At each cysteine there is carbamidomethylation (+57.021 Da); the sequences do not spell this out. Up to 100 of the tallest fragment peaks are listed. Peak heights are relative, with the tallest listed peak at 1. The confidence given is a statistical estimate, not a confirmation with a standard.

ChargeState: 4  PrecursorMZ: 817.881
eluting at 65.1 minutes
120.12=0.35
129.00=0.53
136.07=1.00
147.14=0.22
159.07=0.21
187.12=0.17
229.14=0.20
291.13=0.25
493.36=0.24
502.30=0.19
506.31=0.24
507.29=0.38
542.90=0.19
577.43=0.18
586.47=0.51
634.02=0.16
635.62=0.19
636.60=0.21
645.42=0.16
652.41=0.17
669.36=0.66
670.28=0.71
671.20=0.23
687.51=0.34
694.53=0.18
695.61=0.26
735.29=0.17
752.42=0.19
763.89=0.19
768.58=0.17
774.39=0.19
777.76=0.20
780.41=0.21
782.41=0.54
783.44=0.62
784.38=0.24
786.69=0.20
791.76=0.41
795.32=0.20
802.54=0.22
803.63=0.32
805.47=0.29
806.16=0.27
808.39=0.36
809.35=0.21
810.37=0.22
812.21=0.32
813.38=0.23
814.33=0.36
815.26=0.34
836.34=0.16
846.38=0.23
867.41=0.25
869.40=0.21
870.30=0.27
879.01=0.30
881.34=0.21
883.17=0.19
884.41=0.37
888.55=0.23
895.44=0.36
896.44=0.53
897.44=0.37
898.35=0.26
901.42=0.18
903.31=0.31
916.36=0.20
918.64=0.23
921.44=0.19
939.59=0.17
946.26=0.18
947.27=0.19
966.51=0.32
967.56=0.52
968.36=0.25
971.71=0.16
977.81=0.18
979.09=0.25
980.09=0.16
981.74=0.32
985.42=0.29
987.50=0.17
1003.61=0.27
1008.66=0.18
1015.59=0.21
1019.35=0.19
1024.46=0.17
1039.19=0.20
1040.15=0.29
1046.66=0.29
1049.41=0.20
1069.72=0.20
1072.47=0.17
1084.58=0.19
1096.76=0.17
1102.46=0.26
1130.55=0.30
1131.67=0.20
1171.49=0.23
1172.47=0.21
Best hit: SPHWGSTYSVSVVETDYDQYALLYSQ[Deamidated]GSK, probability 85%
Elemental formula: C147H210N34O51
Calculated monoisotopic mass: 3267.4884 Da
Share of listed intensity explained: 28%
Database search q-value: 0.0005
Source protein: Prostaglandin-H2 D-isomerase (PTGDS, P41222)
Residues: 109-137
Species: Homo sapiens
Measured neutral mass: 3267.495 Da
Order taken from the database: S1-Y8, S11-V13, E14-Y17, D18-Q19, S25-Q26, G27-S28
Fragment matches:
136.07,Y immonium
147.14,y1
159.07,W immonium
291.13,y3
502.30,b9(2+)
507.29,y5
652.41,b6 or y6-H2O
670.28,y6
671.20,y6 M+1
687.51,y12(2+)
694.53,b13(2+)
783.44,y7
784.38,y7 M+1
896.44,y8
897.44,y8 M+1
916.36,b8
939.59,b17-H2O(2+)
967.56,y9
985.42,b9-H2O
1102.46,b10
1130.55,y10
1131.67,y10 M+1

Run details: Species sampled: Homo sapiens. Sample conditions: material: cerebrospinal fluid; clinical group: non-pregnant. enzyme=trypsin. Instrument: Orbitrap Fusion Lumos, HCD. Low-resolution MS/MS; allow 0.5 m/z on fragment masses.